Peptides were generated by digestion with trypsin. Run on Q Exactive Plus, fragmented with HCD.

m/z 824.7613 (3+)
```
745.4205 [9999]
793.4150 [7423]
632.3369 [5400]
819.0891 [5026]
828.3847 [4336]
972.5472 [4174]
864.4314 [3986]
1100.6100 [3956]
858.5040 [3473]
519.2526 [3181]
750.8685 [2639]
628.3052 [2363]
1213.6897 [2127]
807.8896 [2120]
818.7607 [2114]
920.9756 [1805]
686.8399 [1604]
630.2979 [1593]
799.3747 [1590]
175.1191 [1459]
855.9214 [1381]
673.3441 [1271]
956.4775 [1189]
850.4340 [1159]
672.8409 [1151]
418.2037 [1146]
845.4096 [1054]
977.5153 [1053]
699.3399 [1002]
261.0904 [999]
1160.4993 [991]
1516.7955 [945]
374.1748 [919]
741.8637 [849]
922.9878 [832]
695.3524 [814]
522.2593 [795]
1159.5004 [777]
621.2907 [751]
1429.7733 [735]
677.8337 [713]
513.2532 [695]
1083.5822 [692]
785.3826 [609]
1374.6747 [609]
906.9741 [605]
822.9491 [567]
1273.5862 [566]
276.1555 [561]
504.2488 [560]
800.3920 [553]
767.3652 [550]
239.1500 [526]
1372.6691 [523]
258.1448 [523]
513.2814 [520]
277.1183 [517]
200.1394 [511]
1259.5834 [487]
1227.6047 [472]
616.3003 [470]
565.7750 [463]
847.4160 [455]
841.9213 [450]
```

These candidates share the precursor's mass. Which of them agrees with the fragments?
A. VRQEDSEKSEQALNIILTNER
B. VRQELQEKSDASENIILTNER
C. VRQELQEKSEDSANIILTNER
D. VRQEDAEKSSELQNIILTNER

D - VRQEDAEKSSELQNIILTNER. Matched fragment ions of the b and y series: 15 for A, 14 for B, 14 for C and 29 for D.

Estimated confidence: confident
Explained peaks: y6 = 745.4205, y5 = 632.3369, precursor-NH3^3 = 819.0891, b7 = 828.3847, y8 = 972.5472, b15^2 = 864.4314, y9 = 1100.6100, y7 = 858.5040, y4 = 519.2526, b13^2 = 750.8685, b5 = 628.3052, y10 = 1213.6897, b14^2 = 807.8896, precursor-H2O^3 = 818.7607, b16^2 = 920.9756, b12^2 = 686.8399, b11^2 = 630.2979, b14-NH3^2 = 799.3747, y1 = 175.1191, b15-NH3^2 = 855.9214, b8 = 956.4775, y3 = 418.2037, b17^2 = 977.5153, b6 = 699.3399, y13 = 1516.7955, b13-H2O^2 = 741.8637, y16^2 = 922.9878, b9^2 = 522.2593, b11-H2O^2 = 621.2907, y12 = 1429.7733, b12-H2O^2 = 677.8337, b9-H2O^2 = 513.2532, y9-NH3 = 1083.5822, y14^2 = 822.9491, a7 = 800.3920, b2-NH3 = 239.1500, b12 = 1372.6691, internal EK = 258.1448, b4 = 513.2814, b11 = 1259.5834, b10^2 = 565.7750